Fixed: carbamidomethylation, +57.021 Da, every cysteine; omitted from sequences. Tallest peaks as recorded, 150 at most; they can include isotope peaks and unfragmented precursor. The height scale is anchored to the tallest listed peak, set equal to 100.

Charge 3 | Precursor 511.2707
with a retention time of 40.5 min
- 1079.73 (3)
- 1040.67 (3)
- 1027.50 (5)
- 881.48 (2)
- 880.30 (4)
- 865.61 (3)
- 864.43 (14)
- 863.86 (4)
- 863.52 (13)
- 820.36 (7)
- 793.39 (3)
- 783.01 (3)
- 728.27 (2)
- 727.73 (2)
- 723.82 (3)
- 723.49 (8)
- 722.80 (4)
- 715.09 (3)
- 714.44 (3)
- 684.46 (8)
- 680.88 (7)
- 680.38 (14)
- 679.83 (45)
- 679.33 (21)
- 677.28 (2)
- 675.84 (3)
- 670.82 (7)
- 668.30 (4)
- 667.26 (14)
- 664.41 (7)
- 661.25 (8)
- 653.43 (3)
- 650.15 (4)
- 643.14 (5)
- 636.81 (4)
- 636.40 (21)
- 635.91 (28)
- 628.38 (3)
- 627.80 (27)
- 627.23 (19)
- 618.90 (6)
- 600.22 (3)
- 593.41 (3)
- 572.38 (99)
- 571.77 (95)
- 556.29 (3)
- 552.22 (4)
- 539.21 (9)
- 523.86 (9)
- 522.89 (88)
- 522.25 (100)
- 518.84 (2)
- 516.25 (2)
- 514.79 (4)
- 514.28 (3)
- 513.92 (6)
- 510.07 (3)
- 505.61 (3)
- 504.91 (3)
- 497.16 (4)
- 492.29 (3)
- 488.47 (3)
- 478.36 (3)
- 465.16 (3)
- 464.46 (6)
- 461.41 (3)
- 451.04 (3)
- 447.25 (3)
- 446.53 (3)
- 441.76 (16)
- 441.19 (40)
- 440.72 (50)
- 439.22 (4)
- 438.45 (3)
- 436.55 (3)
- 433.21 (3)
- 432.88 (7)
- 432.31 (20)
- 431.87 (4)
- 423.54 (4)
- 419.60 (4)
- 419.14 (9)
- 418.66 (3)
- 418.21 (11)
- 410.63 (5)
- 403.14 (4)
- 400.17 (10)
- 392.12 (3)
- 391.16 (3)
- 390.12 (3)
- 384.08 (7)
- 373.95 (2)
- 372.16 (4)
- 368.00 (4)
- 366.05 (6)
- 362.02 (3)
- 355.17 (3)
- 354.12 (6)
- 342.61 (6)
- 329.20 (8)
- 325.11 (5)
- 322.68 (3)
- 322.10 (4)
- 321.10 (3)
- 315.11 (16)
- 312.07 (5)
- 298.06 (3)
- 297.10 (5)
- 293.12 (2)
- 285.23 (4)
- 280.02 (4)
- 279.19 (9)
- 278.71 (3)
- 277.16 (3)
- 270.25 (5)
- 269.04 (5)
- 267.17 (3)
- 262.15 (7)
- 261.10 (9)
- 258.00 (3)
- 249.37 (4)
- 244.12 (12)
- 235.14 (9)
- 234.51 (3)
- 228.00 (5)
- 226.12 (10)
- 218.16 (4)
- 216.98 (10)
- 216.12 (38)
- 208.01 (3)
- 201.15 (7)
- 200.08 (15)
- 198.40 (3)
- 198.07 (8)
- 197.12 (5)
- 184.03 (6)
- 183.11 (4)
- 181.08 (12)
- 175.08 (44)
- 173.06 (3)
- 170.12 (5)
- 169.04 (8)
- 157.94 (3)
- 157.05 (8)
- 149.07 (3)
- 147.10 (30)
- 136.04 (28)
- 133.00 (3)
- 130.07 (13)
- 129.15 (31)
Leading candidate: SSSQVYPVQRAPGR [very strong, 99%]
Modified residues: none; Molecular formula: C65H106N22O21; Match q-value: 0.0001; Protein match: Carboxypeptidase N catalytic chain (Cpn1, Q9JJN5); Position in protein: 418-431; Species: Mus musculus; Observed mass: 1530.790 Da
Assigned peaks:
- Imm-Y, 136.04
- a2, 147.10
- y1 or b2, 175.08
- b3-18, 244.12
- y3, 329.20
- b4, 390.12
- y4, 400.17
- y8^2+, 440.72
- y9^2+, 522.25
- y5-17, 539.21
- y5, 556.29
- y10^2+, 571.77
- y11^2+, 635.91
- y12^2+ or b13^2+, 679.33
- y6, 684.46
- y8-17, 863.52

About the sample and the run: The analysed material came from Mus musculus. The sample was digested using trypsin. Expect fragment mass errors of up to 0.5 m/z.